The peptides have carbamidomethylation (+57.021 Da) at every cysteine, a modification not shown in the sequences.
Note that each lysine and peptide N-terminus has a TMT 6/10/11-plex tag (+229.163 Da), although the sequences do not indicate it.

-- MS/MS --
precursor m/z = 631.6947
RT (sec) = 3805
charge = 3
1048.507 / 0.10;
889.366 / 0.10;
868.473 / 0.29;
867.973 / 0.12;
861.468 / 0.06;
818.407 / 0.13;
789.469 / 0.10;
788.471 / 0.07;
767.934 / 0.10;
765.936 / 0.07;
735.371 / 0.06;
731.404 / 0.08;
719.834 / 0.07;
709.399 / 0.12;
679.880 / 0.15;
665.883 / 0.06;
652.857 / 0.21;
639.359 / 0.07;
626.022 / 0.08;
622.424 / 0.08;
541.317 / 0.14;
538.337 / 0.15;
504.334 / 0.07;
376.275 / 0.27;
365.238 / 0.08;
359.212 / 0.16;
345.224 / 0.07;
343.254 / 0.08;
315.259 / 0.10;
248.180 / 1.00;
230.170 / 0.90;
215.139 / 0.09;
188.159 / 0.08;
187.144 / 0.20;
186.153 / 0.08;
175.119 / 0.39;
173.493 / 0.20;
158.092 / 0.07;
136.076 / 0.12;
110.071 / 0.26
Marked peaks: 175.119 [y(1) +R], 538.337 [y(7)^2+], 639.359 [y(9)^2+ +SD], 767.934 [y(12)^2+ +IGS], 359.212 [b(1) +E], 818.407 [b(6)], 652.857 [b(8)^2+ +KE], 709.399 [b(9)^2+ +I], 765.936 [b(10)^2+ +L], 158.092 [y(1)-NH3], 626.022 [precursor-NH3^3+], 230.170 [whole tag]
Likeliest peptide: EIGSSDKEILTSR (high)
Molecular formula: C75[13C]8H143N19[15N]2O28
Theoretical neutral mass: 1892.0621 Da
Precursor mass error: +0.1 ppm
Explained intensity: 37%
Bond coverage: 7 of 12
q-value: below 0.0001
Neutral mass: 1892.062 Da
Stretches of unproven order: I2-S4, S5-D6, K7-E8, T11-S12

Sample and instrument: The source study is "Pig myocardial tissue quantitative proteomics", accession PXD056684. The sample analysed here came from Sus scrofa domesticus. Conditions of this sample: strain: Large White; material: myocardial tissue. Protease for the digest: trypsin. Run on Orbitrap Fusion, fragmented with HCD.